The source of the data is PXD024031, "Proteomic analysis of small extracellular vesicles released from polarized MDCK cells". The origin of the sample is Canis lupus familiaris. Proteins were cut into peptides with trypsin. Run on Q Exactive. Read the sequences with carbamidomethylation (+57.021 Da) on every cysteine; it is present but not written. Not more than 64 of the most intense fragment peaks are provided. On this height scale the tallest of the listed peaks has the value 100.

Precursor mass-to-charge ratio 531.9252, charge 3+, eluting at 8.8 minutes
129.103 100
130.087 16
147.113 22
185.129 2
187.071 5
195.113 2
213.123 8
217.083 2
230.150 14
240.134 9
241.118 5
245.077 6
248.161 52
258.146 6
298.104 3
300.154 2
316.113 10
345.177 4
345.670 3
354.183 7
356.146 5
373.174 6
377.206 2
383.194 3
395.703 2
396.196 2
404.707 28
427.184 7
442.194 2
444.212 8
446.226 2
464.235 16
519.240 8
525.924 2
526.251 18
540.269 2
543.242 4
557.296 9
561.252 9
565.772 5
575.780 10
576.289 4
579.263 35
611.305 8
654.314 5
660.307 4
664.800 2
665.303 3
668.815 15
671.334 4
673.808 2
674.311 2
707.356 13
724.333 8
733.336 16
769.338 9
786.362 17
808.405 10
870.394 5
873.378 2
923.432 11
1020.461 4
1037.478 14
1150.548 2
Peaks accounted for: 147.113 [y1 +K] | 248.161 [y2 +T] | 377.206 [y3 +E] | 464.235 [y4 +S] | 579.263 [y5 +D] | 707.356 [y6 +K] | 354.183 [y6++] | 808.405 [y7 +T] | 404.707 [y7++] | 923.432 [y8 +D] | 1037.478 [y9 +N] | 519.240 [y9++] | 1150.548 [y10 +L] | 575.780 [y10++] | 611.305 [y11++ +A] | 668.815 [y12++ +D] | 733.336 [y13++ +E] | 258.146 [b2 +KE] | 373.174 [b3 +D] | 444.212 [b4 +A] | 557.296 [b5 +L] | 671.334 [b6 +N] | 786.362 [b7 +D] | 565.772 [b10++ +TKD] | 673.808 [b12++ +SE] | 724.333 [b13++ +T] | 129.103 [y1-H2O] | 130.087 [y1-NH3] | 446.226 [y4-H2O] | 561.252 [y5-H2O] | 345.670 [y6-NH3++] | 395.703 [y7-H2O++] | 396.196 [y7-NH3++] | 1020.461 [y9-NH3] | 660.307 [y12-NH3++] | 240.134 [b2-H2O] | 241.118 [b2-NH3] | 356.146 [b3-NH3] | 427.184 [b4-NH3] | 540.269 [b5-NH3] | 654.314 [b6-NH3] | 769.338 [b7-NH3] | 870.394 [b8-NH3] | 664.800 [b12-H2O++] | 665.303 [b12-NH3++] | 230.150 [a2] | 345.177 [a3] | 525.924 [prec-H2O+++] | 526.251 [prec-NH3+++] | 185.129 [AL internal] | 187.071 [DA internal] | 217.083 [DT internal] | 245.077 [ED internal] | 298.104 [EDA-H2O internal] | 300.154 [DAL internal] | 316.113 [EDA internal] | 674.311 [b12++ M+1]
Leading candidate: KEDALNDTKDSETK [99%]
Formula: C64H108N18O29
Monoisotopic mass: 1592.7530 Da
Error: +0.5 ppm
Explained intensity: 96%
Measured neutral mass: 1592.754 Da
Order not shown by the fragments: none